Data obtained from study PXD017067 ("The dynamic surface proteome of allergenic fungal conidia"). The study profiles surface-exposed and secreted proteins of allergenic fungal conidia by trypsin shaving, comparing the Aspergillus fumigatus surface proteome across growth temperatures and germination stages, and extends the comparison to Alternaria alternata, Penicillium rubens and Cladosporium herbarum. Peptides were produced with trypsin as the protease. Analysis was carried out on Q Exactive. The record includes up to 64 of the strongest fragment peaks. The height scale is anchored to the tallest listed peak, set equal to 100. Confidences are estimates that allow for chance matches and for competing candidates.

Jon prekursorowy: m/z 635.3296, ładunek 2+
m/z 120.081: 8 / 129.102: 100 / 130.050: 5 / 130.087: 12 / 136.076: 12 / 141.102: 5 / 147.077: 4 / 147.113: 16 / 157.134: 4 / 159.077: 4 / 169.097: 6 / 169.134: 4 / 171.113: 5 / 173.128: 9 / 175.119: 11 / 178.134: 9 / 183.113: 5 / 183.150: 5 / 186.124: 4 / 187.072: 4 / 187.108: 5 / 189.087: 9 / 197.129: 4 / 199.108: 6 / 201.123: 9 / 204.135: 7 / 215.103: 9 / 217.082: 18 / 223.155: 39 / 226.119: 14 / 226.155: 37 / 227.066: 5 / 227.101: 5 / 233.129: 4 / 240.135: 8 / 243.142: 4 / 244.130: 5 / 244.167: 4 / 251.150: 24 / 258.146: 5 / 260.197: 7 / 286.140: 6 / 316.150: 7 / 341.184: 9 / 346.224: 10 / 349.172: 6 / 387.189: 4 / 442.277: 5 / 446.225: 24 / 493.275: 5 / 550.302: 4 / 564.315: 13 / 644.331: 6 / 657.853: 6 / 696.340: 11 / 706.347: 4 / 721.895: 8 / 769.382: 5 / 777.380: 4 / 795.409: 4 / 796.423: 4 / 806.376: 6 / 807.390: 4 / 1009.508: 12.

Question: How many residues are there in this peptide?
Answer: Length: 11 residues.

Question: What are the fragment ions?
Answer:
136.076 imm. Y
223.155 a2
251.150 b2
341.184 PKD internal
346.224 b3-H2O
349.172 y3
446.225 y4
493.275 b4
564.315 b5
706.347 y6
777.380 y7

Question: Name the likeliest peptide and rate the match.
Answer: HILEAPYPKDS (secure, 98%)

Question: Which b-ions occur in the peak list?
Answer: b2, b4 and b5.